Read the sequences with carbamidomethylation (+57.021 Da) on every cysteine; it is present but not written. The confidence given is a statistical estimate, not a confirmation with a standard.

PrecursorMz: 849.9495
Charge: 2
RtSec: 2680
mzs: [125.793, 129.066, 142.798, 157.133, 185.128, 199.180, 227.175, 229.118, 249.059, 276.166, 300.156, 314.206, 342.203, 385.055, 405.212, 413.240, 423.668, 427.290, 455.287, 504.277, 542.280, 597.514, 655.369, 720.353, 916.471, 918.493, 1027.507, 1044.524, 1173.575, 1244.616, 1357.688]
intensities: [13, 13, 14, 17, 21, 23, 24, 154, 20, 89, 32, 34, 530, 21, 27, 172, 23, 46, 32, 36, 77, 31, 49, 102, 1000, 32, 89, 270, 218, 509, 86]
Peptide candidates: {"IDLIAEQPVSEVETR": "99%"}
Formula: C73H123N19O27; Calculated monoisotopic mass: 1697.8836 Da; Mass error: +0.5 ppm; Cleavages seen: 10 of 14; Measured neutral mass: 1697.884 Da
Peak assignments: 276.166 -> y2, 405.212 -> y3, 504.277 -> y4, 720.353 -> y6, 916.471 -> y8, 1044.524 -> y9, 1173.575 -> y10, 1244.616 -> y11, 1357.688 -> y12, 229.118 -> b2, 342.203 -> b3, 455.287 -> b4, 655.369 -> b6, 1027.507 -> y9-NH3, 314.206 -> a3, 427.290 -> a4, 157.133 -> internal IA-CO, 185.128 -> internal IA, 199.180 -> internal LI-CO, 227.175 -> internal LI, 413.240 -> internal DLIA

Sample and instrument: The sample analysed here came from Homo sapiens. Peptide fragmentation: HCD.